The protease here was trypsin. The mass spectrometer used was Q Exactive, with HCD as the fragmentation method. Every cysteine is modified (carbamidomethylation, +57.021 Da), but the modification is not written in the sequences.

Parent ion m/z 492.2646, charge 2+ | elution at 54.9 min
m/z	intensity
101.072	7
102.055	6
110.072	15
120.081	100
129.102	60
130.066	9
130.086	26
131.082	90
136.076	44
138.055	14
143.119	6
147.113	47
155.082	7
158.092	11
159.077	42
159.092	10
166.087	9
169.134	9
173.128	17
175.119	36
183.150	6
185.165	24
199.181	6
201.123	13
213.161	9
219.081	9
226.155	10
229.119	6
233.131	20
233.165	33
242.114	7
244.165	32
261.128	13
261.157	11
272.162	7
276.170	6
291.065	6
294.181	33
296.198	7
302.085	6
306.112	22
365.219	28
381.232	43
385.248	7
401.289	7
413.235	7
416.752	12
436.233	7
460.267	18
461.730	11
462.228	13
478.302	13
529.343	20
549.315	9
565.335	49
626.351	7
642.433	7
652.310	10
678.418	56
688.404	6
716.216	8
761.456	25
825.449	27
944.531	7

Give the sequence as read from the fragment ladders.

Precursor: m/z 492.2646; charge: 2+; neutral mass: 982.515 Da.

Series: y; read from: C-terminus; start: water plus a proton (19.018):
y1 147.113: +128.095 = K
y2 294.181: +147.068 = F
y3 365.219: +71.038 = A
y4 478.302: +113.083 = L/I
y5 565.335: +87.033 = S
y6 678.418: +113.083 = L/I
y7 825.449: +147.031 = M(+15.99)
The gap from the last y ion to the whole peptide (MH+) is 158.07, which corresponds to tentatively A + S, or G + T, order unknown

Series: b; read from: N-terminus; start: a proton (1.007):
b2 159.077: +158.070 = tentatively A + S, or G + T, order unknown
b3 306.112: +147.035 = M(+15.99)

Sequence with mass gaps: [158.070 Da]M(+15.99)LSLAFK. Mass does not tell L from I, so L stands for either.

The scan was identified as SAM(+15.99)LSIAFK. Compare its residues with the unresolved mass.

158.070: SA, 158.069 by calculation
Total: 982.516 Da calculated, 982.515 Da from the precursor.

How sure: 99%
Fragment assignments: imm F at 120.081 | a2 at 131.082 | y1-H2O at 129.102 | y6 at 678.418 | y5 at 565.335 | y1 at 147.113 | y7-CH4SO^2 at 381.232 | b2 at 159.077 | y2 at 294.181 | y3 at 365.219 | y7 at 825.449 | y1-NH3 at 130.086 | y7-CH4SO at 761.456 | b3 at 306.112 | internal-M(+15.99)L-CO at 233.131 | precursor-CH4SO^2 at 460.267 | internal-LS-CO at 173.128 | internal-M(+15.99)L at 261.128 | y4 at 478.302 | internal-LS at 201.123 | internal-AM(+15.99) at 219.081 | b3-CH4SO at 242.114 | internal-SIA at 272.162 | b7-CH4SO at 626.351 | y7^2 at 413.235 | y2-H2O at 276.170